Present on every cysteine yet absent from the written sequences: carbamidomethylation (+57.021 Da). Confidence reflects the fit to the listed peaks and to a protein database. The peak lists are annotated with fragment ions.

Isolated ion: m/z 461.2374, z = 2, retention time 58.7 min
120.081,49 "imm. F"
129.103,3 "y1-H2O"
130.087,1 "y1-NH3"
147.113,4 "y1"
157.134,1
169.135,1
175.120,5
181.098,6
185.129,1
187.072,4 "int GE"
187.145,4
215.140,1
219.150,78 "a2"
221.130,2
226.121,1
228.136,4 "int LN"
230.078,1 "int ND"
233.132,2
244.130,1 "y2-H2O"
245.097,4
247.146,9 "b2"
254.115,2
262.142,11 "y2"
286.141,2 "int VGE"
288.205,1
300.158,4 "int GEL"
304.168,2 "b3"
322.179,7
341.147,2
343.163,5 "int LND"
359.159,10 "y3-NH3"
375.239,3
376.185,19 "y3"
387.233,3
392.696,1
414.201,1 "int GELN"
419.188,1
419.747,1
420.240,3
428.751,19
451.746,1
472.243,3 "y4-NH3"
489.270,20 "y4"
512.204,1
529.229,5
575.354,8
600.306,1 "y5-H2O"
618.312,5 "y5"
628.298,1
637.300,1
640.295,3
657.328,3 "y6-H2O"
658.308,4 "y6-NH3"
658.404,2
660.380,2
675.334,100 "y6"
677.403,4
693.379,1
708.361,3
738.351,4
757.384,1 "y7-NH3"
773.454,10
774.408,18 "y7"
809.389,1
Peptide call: FVGELNDK [99%]
Modifications: none | Chemical formula: C41H64N10O14 | Mass error: -0.1 ppm | Protein match: Puromycin-sensitive aminopeptidase (pam-1, Q4TT88) | Protein's organism: Caenorhabditis elegans | Precursor neutral mass: 920.460 Da | Residues the ladder does not order: none

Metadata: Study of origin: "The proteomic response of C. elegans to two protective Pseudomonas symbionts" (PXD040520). Organism of origin: Caenorhabditis elegans. About 1,500 worms per replicate were lysed with SDS/guanidinium buffer, sonicated with glass beads, reduced, alkylated and digested by SP3. Label-free DDA HCD nanoLC-MS/MS used a 2 h gradient on a 50 cm C18 column with an Orbitrap Fusion Lumos. Digestion protease: trypsin. Fragmentation: HCD; instrument: Orbitrap Fusion Lumos.